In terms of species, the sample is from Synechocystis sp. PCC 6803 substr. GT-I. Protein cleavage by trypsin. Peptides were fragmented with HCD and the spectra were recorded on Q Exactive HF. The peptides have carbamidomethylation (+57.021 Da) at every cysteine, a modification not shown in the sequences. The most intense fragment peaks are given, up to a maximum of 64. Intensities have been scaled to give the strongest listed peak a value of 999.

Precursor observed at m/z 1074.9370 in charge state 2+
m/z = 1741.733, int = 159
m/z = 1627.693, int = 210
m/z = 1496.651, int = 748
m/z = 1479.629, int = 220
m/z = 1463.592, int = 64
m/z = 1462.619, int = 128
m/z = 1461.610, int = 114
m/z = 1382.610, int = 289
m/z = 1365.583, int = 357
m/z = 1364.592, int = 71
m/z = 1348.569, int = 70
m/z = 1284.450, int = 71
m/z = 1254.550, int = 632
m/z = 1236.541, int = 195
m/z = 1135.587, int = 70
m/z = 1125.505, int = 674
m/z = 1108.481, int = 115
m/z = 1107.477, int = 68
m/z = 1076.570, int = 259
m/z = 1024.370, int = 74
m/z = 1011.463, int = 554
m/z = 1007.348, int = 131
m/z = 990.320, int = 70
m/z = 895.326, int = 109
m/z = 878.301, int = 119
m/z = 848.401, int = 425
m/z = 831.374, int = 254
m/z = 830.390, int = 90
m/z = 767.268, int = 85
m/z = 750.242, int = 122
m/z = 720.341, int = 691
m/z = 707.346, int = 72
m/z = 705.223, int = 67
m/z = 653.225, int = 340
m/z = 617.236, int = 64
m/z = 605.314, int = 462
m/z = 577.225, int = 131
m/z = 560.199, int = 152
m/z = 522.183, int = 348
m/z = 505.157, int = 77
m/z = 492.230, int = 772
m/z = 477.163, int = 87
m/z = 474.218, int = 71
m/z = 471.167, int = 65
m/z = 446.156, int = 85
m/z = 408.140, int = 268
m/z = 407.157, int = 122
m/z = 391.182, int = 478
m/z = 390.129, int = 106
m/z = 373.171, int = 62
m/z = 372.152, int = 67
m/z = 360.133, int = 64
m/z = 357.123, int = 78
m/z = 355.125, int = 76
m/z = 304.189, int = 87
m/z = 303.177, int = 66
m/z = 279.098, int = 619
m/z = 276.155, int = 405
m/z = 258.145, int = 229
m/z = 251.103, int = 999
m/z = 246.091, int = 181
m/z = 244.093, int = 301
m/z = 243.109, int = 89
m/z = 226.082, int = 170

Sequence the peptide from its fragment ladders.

Precursor m/z 1074.9370, charge 2+, neutral mass 2147.859 Da.

Take water plus a proton (19.018) as the start and read the y series from the C-terminus:
y2 276.155: +257.137 = a gap (could be E + K, or R + T, in either order)
y3 391.182: +115.027 = D
y4 492.230: +101.048 = T
y5 605.314: +113.084 = L/I
y6 720.341: +115.027 = D
y7 848.401: +128.060 = Q
y8 1011.463: +163.062 = Y
y9 1125.505: +114.042 = N
y10 1254.550: +129.045 = E
y11 1382.610: +128.060 = Q
y12 1496.651: +114.041 = N
y13 1627.693: +131.042 = M
y14 1741.733: +114.040 = N
MH+ exceeds the last y ion by 407.13, corresponding to a gap, not read here

With a proton (1.007) as the starting point, the b ladder from the N-terminus reads:
b2 279.098: +278.091 = a gap (could be D + Y, or F + M, or M + M(+15.99), in either order)
b3 408.140: +129.042 = E
b4 522.183: +114.043 = N
b5 653.225: +131.042 = M
b6 767.268: +114.043 = N
b7 895.326: +128.058 = Q
b8 1024.370: +129.044 = E

That gives [278.091 Da]ENMNQENYQDLTD[257.137 Da]; these steps do not settle the rest. L = Leu or Ile.

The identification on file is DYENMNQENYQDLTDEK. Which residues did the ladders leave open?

278.091: DY, 278.090 by calculation
257.137: EK, 257.138 by calculation
Its calculated mass is 2147.859 Da, and the precursor gives 2147.859.

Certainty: confident
Matched peaks: y2 = 276.155 | y3 = 391.182 | y4 = 492.230 | y5 = 605.314 | y6 = 720.341 | y7 = 848.401 | y8 = 1011.463 | y9 = 1125.505 | y10 = 1254.550 | y11 = 1382.610 | y12 = 1496.651 | y13 = 1627.693 | y14 = 1741.733 | b2 = 279.098 | b3 = 408.140 | b4 = 522.183 | b5 = 653.225 | b6 = 767.268 | b7 = 895.326 | b8 = 1024.370 | y2-H2O = 258.145 | y3-H2O = 373.171 | y4-H2O = 474.218 | y7-H2O = 830.390 | y7-NH3 = 831.374 | y9-NH3 = 1108.481 | y10-H2O = 1236.541 | y11-H2O = 1364.592 | y11-NH3 = 1365.583 | y12-NH3 = 1479.629 | b3-H2O = 390.129 | b4-NH3 = 505.157 | b6-NH3 = 750.242 | b7-NH3 = 878.301 | b8-NH3 = 1007.348 | b10-NH3 = 1284.450 | a2 = 251.103 | internal-EN-H2O = 226.082 | internal-NQ = 243.109 | internal-EN = 244.093 | internal-NM = 246.091 | internal-NMN = 360.133 | internal-NQE = 372.152 | internal-YEN = 407.157